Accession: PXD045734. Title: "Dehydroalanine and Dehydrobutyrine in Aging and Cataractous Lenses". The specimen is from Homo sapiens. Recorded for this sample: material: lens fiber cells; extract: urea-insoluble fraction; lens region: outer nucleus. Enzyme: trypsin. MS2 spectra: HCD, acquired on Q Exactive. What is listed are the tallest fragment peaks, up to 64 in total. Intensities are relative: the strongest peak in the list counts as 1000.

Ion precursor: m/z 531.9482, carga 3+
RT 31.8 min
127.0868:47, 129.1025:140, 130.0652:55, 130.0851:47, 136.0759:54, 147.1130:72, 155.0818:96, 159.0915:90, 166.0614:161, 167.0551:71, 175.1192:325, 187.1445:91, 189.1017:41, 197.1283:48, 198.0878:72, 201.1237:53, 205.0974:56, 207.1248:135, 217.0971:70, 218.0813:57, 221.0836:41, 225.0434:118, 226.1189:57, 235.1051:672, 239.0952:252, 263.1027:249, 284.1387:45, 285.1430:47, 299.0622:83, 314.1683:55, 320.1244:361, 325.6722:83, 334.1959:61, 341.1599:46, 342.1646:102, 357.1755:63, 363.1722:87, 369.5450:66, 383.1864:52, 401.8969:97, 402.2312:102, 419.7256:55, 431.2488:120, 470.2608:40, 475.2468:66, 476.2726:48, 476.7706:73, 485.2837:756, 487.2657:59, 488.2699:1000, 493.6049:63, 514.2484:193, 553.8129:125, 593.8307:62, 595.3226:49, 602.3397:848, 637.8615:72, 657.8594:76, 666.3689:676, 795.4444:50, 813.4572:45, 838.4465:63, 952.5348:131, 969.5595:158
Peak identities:
m/z 175.1192: y1 +R
m/z 969.5595: y8
m/z 485.2837: y8++
m/z 553.8129: y9++ +H
m/z 602.3397: y10++ +P
m/z 637.8615: y11++ +A
m/z 666.3689: y12++ +G
m/z 493.6049: y13+++ +F
m/z 263.1027: b2 +DF
m/z 320.1244: b3 +G
m/z 952.5348: y8-NH3
m/z 476.7706: y8-NH3++
m/z 593.8307: y10-NH3++
m/z 657.8594: y12-NH3++
m/z 235.1051: a2
m/z 205.0974: internal FG
m/z 226.1189: internal PQ
Candidate sequences:
  DFGAPHPQVQSVRR	0.90
Modified residues: none; Calculated mass: 1592.8172 Da; Mass error: +3.5 ppm; Organism: Homo sapiens; Precursor neutral mass: 1592.823 Da; Specificity: one end was not made by the enzyme; Residues whose order the peaks leave open: P7-R13